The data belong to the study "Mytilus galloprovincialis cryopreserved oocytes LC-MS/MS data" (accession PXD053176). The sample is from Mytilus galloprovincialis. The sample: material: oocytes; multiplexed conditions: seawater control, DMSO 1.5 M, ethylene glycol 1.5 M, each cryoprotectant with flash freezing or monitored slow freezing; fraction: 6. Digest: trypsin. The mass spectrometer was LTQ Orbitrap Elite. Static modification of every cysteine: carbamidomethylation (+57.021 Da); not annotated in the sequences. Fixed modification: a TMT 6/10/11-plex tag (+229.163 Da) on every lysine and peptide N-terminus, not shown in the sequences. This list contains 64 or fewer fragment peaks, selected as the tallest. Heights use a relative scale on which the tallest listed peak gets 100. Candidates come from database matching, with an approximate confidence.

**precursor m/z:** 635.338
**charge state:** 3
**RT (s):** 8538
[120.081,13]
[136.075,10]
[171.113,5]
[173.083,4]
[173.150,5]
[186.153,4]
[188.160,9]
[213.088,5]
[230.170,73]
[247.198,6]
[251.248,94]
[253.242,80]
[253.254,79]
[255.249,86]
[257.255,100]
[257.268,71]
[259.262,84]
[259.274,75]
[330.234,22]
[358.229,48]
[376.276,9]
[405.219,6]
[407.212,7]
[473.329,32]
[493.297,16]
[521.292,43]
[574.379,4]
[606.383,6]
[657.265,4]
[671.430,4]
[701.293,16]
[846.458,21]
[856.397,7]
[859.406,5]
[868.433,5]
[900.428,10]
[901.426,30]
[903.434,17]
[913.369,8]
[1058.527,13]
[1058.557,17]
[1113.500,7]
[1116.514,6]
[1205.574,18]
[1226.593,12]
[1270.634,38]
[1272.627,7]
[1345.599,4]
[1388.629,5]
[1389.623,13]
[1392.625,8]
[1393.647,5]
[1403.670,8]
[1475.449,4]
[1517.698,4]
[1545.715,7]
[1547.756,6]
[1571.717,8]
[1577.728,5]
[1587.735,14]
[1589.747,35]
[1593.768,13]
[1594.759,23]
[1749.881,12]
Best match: QYIPDMSFPTPK with a sodium ion in place of a proton (+21.982 Da) (unlocalised)
Confidence in the match: strong, 90%
Other contenders: nothing close
Neutral mass: 1902.992 Da
Peak assignments:
tag ion 230.170
b1 358.229
b2 521.292
y9 1270.634
y2 473.329
a1 330.234
a2 493.297
immonium F 120.081
immonium Y 136.075
y1 376.276
a3 606.383
b5 868.433
y4 671.430
y3 574.379